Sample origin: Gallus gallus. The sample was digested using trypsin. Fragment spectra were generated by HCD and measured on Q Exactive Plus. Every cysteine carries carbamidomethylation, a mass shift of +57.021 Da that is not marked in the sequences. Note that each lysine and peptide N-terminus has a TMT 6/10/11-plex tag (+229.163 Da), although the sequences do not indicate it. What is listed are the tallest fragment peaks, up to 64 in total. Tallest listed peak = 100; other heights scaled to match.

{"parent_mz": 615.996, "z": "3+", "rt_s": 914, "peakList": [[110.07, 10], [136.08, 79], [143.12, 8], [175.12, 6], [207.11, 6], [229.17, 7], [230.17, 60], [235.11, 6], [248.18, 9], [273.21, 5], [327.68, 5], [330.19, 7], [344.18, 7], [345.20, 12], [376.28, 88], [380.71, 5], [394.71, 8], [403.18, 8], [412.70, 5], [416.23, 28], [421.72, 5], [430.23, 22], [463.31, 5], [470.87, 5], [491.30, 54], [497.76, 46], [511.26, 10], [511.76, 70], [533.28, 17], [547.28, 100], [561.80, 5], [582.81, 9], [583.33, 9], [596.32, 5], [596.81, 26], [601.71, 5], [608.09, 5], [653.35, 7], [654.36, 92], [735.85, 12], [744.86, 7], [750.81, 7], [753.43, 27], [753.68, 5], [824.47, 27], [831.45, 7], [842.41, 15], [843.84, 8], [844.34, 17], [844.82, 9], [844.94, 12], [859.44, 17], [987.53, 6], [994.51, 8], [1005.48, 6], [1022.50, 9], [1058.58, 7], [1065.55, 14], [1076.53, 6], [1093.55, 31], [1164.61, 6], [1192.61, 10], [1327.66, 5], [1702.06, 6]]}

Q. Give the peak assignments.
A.
m/z 376.28: y1 +K
m/z 491.30: y2 +D
m/z 654.36: y3 +Y
m/z 327.68: y3++
m/z 753.43: y4 +V
m/z 824.47: y5 +A
m/z 987.53: y6 +Y
m/z 1058.58: y7 +A
m/z 345.20: b1 +D
m/z 344.18: b4++ +RGE
m/z 394.71: b5++ +T
m/z 859.44: b6 +A
m/z 430.23: b6++
m/z 1022.50: b7 +Y
m/z 511.76: b7++
m/z 1093.55: b8 +A
m/z 547.28: b8++
m/z 1192.61: b9 +V
m/z 596.81: b9++
m/z 735.85: b11++ +YD
m/z 1327.66: y10-H2O
m/z 842.41: b6-NH3
m/z 421.72: b6-NH3++
m/z 1005.48: b7-NH3
m/z 1076.53: b8-NH3
m/z 831.45: a6
m/z 994.51: a7
m/z 1065.55: a8
m/z 1164.61: a9
m/z 207.11: int. AY-CO
m/z 235.11: int. AY
m/z 136.08: imm(Y)
m/z 230.17: intact tag

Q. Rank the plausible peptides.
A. DRGETAYAVYDK (99%)

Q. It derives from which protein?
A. Tenascin (TNC, P10039), residues 1685 to 1696 (other genes whose proteins hold it: 3).

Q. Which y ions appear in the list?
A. y1, y2, y3, y4, y5, y6 and y7.

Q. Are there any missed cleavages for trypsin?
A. 1 in total, after R2.